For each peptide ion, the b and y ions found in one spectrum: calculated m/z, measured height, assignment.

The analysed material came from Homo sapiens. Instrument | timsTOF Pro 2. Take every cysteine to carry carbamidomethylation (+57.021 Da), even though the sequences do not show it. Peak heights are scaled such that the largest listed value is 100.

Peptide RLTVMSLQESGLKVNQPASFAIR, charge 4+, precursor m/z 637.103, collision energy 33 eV
470.309 100 (b4)
381.219 78 (y7++)
872.971 76 (y16++)
593.341 68 (y5)
664.378 65 (y6)
688.381 62 (b6)
359.240 60 (y3)
253.658 59 (y4++)
288.203 44 (y2)
371.240 44 (b3)
601.814 40 (b11++)
1102.600 40 (y10)
889.489 38 (y8)
761.430 35 (y7)
808.941 27 (y15++)
801.465 24 (b7)
1038.549 22 (y19++)
1003.532 12 (y9)
672.393 12 (y12++)
1230.695 11 (y11)
601.349 10 (b5)

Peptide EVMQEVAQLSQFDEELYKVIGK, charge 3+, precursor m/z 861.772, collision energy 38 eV
1048.549 100 (y18++)
229.118 96 (b2)
317.218 94 (y3)
1178.099 88 (y20++)
617.260 87 (b5)
1112.578 85 (y19++)
416.287 81 (y4)
716.328 79 (b6)
1668.884 79 (y14)
539.811 73 (y9++)
778.404 73 (y13++)
934.494 70 (y16++)
949.572 70 (y8)
1084.514 67 (b18++)
488.217 66 (b4)
820.529 60 (y7)
984.028 54 (y17++)
1193.641 43 (y10)
787.365 39 (b7)
544.382 37 (y5)
898.975 36 (y15++)
670.858 22 (y11++)
1078.614 18 (y9)
1468.768 16 (y12)
1555.800 16 (y13)
707.445 15 (y6)
834.946 15 (y14++)
915.424 15 (b8)
1340.710 15 (y11)

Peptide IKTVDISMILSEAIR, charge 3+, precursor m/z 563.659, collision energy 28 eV
688.399 100 (y6)
1001.570 88 (b9)
242.186 73 (b2)
488.283 73 (y4)
801.483 33 (y7)
888.486 27 (b8)
575.315 25 (y5)
359.240 24 (y3)
343.234 22 (b3)
670.413 14 (b6)
557.329 11 (b5)
757.445 11 (b7)

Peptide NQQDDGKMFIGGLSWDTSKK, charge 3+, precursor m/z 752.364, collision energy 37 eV
243.109 100 (b2)
1006.991 97 (y18++)
459.193 83 (b8++)
1078.553 82 (y10)
1064.447 80 (b9)
578.314 77 (y5)
393.672 72 (b7++)
964.510 71 (y8)
463.287 67 (y4)
1021.531 62 (y9)
362.240 54 (y3)
539.780 52 (y10++)
764.394 51 (y6)
371.167 49 (b3)
658.243 47 (b6)
1191.637 47 (y11)
669.856 41 (y12++)
426.217 37 (y7++)
1291.574 32 (b12)
596.322 28 (y11++)
851.426 25 (y7)
486.194 24 (b4)
885.448 22 (y16++)
786.338 15 (b7)
827.935 14 (y15++)
275.208 12 (y2)
917.378 12 (b8)
1338.705 11 (y12)
1469.746 11 (y13)

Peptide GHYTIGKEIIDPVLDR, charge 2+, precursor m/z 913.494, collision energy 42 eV
1254.705 100 (y11)
599.351 66 (y5)
572.283 51 (b5)
1468.837 47 (y13)
1069.589 43 (y9)
358.151 39 (b3)
940.546 39 (y8)
757.399 36 (b7)
1227.637 36 (b11)
999.526 33 (b9)
459.199 28 (b4)
629.304 26 (b6)
1112.610 17 (b10)
827.462 17 (y7)
1367.789 9 (y12)
1197.684 9 (y10)
886.442 8 (b8)

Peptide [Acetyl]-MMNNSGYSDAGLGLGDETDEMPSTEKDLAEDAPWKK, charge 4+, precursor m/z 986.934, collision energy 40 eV
1246.560 100 (y22++)
629.377 64 (y5)
650.848 59 (y11++)
558.340 48 (y4)
533.185 44 (b4)
923.456 39 (y16++)
1160.536 37 (y20++)
620.217 36 (b5)
1416.666 34 (y26++)
1331.613 32 (y24++)
1045.491 31 (y18++)
927.333 30 (b8)
1218.050 30 (y21++)
1113.398 28 (b10)
419.142 26 (b3)
677.238 25 (b6)
1388.155 23 (y25++)
305.099 21 (b2)
1303.102 19 (y23++)
1340.525 18 (b13)
857.936 11 (y15++)
1057.568 11 (y9)
1096.015 8 (y19++)
1300.690 8 (y11)
987.977 8 (y17++)
1170.419 8 (b11)

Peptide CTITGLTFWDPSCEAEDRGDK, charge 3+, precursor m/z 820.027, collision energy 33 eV
540.225 100 (y9++)
1042.455 97 (y18++)
375.170 94 (b3)
991.931 79 (y17++)
1195.545 70 (b10)
906.878 61 (y15++)
475.262 57 (y4)
1263.527 55 (y11)
533.239 50 (b5)
632.267 47 (y11++)
583.741 46 (y10++)
1098.997 46 (y19++)
395.688 39 (y7++)
476.217 39 (b4)
747.371 39 (b7)
856.354 37 (y14++)
963.420 36 (y16++)
1098.970 35 (b19++)
782.820 27 (y13++)
894.439 25 (b8)
646.323 22 (b6)
262.086 20 (b2)
1149.521 18 (y20++)
689.781 12 (y12++)
590.289 11 (y5)
1378.554 11 (y12)